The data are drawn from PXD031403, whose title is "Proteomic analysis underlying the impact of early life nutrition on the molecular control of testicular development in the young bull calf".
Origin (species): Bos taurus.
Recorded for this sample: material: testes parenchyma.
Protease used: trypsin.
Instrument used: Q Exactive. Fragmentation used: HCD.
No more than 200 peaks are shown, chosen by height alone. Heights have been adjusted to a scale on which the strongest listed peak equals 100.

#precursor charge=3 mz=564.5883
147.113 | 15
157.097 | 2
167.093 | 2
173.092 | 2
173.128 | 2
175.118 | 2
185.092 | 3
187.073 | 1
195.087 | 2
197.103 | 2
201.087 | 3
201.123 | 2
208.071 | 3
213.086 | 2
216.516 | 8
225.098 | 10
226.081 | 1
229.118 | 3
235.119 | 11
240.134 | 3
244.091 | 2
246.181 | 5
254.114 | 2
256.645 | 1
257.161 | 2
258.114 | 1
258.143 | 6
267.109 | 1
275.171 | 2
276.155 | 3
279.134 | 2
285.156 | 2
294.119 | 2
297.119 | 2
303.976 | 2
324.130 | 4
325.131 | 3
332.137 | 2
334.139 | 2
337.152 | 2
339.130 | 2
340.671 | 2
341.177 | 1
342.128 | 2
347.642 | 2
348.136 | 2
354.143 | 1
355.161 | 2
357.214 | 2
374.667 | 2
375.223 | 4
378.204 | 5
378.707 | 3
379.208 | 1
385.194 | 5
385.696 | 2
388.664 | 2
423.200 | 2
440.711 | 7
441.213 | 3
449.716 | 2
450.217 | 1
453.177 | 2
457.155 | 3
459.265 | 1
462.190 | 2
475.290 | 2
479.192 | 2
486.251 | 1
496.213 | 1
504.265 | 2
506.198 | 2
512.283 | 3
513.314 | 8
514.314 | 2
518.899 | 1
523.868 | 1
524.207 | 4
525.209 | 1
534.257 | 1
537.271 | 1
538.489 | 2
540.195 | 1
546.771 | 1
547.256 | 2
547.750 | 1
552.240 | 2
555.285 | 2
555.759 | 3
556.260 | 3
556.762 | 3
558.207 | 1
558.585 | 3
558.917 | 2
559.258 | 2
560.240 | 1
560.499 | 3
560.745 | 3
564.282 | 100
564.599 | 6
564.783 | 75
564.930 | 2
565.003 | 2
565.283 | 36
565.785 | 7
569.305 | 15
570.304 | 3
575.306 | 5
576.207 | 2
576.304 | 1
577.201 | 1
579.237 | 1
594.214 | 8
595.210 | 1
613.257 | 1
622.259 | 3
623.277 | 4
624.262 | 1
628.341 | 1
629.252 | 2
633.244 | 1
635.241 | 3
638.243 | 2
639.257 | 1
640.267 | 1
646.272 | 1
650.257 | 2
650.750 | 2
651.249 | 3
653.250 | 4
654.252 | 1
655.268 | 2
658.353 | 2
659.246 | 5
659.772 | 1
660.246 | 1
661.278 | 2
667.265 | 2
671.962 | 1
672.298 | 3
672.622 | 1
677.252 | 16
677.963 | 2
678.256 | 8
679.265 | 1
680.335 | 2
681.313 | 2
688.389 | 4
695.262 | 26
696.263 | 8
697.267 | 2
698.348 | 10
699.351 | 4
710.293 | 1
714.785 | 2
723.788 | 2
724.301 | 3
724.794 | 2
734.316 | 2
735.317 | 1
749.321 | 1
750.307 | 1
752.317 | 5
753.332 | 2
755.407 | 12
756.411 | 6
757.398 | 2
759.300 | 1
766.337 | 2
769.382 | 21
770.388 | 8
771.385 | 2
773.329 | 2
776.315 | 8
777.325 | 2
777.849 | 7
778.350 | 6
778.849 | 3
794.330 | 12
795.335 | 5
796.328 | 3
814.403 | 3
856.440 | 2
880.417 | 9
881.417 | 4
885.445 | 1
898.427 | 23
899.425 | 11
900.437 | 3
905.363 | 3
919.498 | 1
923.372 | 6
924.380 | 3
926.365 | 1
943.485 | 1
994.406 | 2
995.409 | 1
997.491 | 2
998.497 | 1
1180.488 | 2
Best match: HPDEDTVEAEGHEVK - 0.99
PTMs: none | Precursor error: -0.2 ppm | Share of listed intensity explained: 43% | Cleavages seen: 13 of 14 | Protein's organism: Bos taurus
Fragment ions:
* 147.113 = y1
* 246.181 = y2
* 375.223 = y3
* 512.283 = y4
* 256.645 = y4^2
* 569.305 = y5
* 285.156 = y5^2
* 698.348 = y6
* 769.382 = y7
* 385.194 = y7^2
* 898.427 = y8
* 449.716 = y8^2
* 997.491 = y9
* 777.849 = y14^2
* 518.899 = y14^3
* 235.119 = b2
* 479.192 = b4
* 594.214 = b5
* 695.262 = b6
* 348.136 = b6^2
* 794.330 = b7
* 923.372 = b8
* 462.190 = b8^2
* 994.406 = b9
* 723.788 = b13^2
* 773.329 = b14^2
* 357.214 = y3-18
* 680.335 = y6-18
* 681.313 = y6-17
* 340.671 = y6-18^2
* 880.417 = y8-18
* 440.711 = y8-18^2
* 332.137 = b3-18
* 576.207 = b5-18
* 677.252 = b6-18
* 339.130 = b6-18^2
* 776.315 = b7-18
* 388.664 = b7-18^2
* 905.363 = b8-18
* 714.785 = b13-18^2
* 667.265 = a6
* 766.337 = a7
* 558.585 = precursor-18^3
* 167.093 = internal GH-28
* 173.092 = internal EA-28
* 173.128 = internal TV-28
* 185.092 = internal PD-28
* 187.073 = internal EG
* 195.087 = internal GH
* 201.087 = internal EA
* 201.123 = internal TV
* 213.086 = internal PD
* 229.118 = internal VE
* 267.109 = internal HE
* 324.130 = internal EGH
* 342.128 = internal PDE
* 423.200 = internal GHEV
* 457.155 = internal PDED
* 558.207 = internal PDEDT
* 385.696 = y7^2 13C
* 441.213 = y8-18^2 13C
* 450.217 = y8^2 13C
* 558.917 = precursor-18^3 13C
* 570.304 = y5 13C
* 678.256 = b6-18 13C
* 679.265 = b6-18 13C2
* 696.263 = b6 13C
* 697.267 = b6 13C2
* 699.351 = y6 13C
* 770.388 = y7 13C
* 771.385 = y7 13C2
* 777.325 = b7-18 13C
* 778.350 = y14^2 13C
* 778.849 = y14^2 13C2
* 795.335 = b7 13C
* 881.417 = y8-18 13C
* 899.425 = y8 13C
* 924.380 = b8 13C
* 995.409 = b9 13C
* 998.497 = y9 13C